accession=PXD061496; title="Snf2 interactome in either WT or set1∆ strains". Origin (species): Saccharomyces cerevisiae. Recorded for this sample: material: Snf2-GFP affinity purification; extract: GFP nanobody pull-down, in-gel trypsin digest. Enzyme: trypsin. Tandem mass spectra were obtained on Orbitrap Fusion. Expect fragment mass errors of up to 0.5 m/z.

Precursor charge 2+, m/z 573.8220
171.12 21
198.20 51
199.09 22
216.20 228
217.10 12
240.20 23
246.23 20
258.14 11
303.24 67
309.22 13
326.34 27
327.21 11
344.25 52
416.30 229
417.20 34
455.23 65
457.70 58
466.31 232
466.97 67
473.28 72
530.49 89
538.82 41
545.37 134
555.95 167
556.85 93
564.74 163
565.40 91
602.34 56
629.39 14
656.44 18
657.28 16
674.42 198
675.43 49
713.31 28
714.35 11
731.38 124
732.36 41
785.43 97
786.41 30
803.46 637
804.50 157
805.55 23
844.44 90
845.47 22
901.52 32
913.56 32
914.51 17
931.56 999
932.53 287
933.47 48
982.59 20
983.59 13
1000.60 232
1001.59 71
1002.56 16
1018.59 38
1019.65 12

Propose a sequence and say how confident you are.
SKKEEELGVK
Posterior probability: 99%
Next best: nothing close

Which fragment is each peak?
198.20 b2-H2O; 216.20 b2; 246.23 y2; 303.24 y3; 326.34 b3-H2O; 344.25 b3; 416.30 y4; 417.20 y4 isotope; 455.23 b4-H2O; 466.31 y8++; 473.28 b4; 530.49 y9++; 545.37 y5; 564.74 precursor-H2O++; 602.34 b5; 656.44 y6-H2O; 674.42 y6; 675.43 y6 isotope; 713.31 b6-H2O; 731.38 b6; 732.36 b6 isotope; 785.43 y7-H2O; 803.46 y7; 804.50 y7 isotope; 844.44 b7; 845.47 b7 isotope; 901.52 b8; 913.56 y8-H2O; 931.56 y8; 932.53 y8 isotope; 982.59 b9-H2O; 1000.60 b9; 1001.59 b9 isotope

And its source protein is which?
Transcription regulatory protein SNF2 (SNF2, P22082), residues 1305 to 1314.

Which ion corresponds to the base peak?
Ion y8 is the peak at m/z 931.56: the last 8 residues (KEEELGVK), charge 1+.

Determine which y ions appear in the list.
y2, y3, y4, y5, y6, y7, y8 and y9.

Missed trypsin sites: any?
Yes: after K2 and K3 (2 in all).